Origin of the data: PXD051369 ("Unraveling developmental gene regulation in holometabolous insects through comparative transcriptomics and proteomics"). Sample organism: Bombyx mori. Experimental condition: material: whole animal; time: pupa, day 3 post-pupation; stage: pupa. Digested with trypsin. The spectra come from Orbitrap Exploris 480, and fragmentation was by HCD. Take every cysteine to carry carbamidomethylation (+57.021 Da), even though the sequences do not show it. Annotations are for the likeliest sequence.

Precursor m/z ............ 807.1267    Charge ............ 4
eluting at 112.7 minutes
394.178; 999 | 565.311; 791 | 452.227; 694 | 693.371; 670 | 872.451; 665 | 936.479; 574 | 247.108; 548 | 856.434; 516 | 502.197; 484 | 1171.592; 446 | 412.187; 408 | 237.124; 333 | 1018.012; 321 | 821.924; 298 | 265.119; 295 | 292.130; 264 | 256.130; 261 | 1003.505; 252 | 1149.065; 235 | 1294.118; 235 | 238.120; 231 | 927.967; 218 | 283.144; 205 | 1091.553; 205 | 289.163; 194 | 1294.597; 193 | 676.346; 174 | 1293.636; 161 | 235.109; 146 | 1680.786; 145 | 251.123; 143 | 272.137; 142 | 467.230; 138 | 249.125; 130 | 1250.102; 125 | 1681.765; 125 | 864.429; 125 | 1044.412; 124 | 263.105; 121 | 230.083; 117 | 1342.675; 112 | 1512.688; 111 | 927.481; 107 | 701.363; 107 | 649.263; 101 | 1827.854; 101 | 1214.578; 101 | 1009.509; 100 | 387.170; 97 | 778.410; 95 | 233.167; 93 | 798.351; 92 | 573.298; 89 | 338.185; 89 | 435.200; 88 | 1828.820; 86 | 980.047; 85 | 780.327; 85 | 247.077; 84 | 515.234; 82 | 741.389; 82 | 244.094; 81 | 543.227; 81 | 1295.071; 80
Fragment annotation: 289.163 (y2 +NR), 452.227 (y3 +Y), 565.311 (y4 +L), 693.371 (y5 +Q), 856.434 (y6 +Y), 1003.505 (y7 +F), 1171.592 (y9 +PA), 778.410 (y12^2 +LRD), 821.924 (y13^2 +S), 872.451 (y14^2 +T), 936.479 (y15^2 +Q), 1018.012 (y16^2 +Y), 1091.553 (y17^2 +F), 1149.065 (y18^2 +D), 1214.578 (y19^2 +M), 1250.102 (y20^2 +A), 265.119 (b2 +YT), 412.187 (b3 +F), 543.227 (b4 +M), 798.351 (b7 +PSA), 1044.412 (b9 +MD), 272.137 (y2-NH3), 435.200 (y3-NH3), 676.346 (y5-NH3), 927.481 (y15-H2O^2), 927.967 (y15-NH3^2), 247.108 (b2-H2O), 394.178 (b3-H2O), 237.124 (a2), 515.234 (a4), 235.109 (internal DF-CO), 238.120 (internal PSA-H2O), 247.077 (internal MD), 249.125 (internal TF), 256.130 (internal PSA), 263.105 (internal DF), 292.130 (internal YQ), 387.170 (internal MPSA), 502.197 (internal PSAMD)
Assignment: YTFMPSAMDFYQTSLRDPAFYQLYNR
ID confidence: 0.99
Modified residues: none
Precursor mass error: +1.3 ppm
Cleavages seen: 19 of 25
Precursor neutral mass: 3224.478 Da
Residues the ladder does not order: Y1-T2, P5-S6, L15-D17, P18-A19, N25-R26